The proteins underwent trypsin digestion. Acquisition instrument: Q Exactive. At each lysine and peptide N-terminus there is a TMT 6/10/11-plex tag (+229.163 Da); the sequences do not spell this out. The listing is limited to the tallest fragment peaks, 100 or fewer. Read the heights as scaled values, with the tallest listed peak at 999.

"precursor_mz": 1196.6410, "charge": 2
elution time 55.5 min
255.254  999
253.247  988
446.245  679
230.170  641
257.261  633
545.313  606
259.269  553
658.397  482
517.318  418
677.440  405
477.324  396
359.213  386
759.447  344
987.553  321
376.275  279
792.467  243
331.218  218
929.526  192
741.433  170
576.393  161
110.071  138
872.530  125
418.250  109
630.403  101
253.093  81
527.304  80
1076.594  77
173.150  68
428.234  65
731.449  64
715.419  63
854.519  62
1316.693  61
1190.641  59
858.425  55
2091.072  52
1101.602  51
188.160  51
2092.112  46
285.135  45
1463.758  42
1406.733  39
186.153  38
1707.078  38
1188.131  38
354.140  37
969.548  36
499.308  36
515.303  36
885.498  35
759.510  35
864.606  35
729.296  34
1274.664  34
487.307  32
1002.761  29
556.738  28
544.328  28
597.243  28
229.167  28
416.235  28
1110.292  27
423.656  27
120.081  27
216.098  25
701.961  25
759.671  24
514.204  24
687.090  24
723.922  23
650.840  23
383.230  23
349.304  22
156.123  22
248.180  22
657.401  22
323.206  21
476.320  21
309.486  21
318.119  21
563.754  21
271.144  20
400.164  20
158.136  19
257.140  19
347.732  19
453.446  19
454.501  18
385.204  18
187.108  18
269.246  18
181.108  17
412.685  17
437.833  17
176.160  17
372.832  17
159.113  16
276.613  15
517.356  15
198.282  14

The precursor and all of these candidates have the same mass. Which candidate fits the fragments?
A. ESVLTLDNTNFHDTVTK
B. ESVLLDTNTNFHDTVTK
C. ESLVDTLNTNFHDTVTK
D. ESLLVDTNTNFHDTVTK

Select A (ESVLTLDNTNFHDTVTK).

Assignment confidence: 99%
Assigned peaks:
376.275: y1
477.324: y2
576.393: y3
677.440: y4
792.467: y5
929.526: y6
1076.594: y7
1190.641: y8
359.213: b1
446.245: b2
545.313: b3
658.397: b4
759.447: b5
872.530: b6
987.553: b7
1101.602: b8
1316.693: b10
1463.758: b11
858.425: b13 2+
1274.664: y9-NH3
428.234: b2-H2O
527.304: b3-H2O
741.433: b5-H2O
854.519: b6-H2O
969.548: b7-H2O
331.218: a1
418.250: a2
517.318: a3
630.403: a4
731.449: a5
1188.131: p-NH3 2+
159.113: int. SV-CO
187.108: int. SV
216.098: int. NT
253.093: int. HD
257.140: int. FH-CO
285.135: int. FH
354.140: int. HDT
400.164: int. FHD
514.204: int. NFHD
110.071: imm. H
120.081: imm. F
230.170: tag ion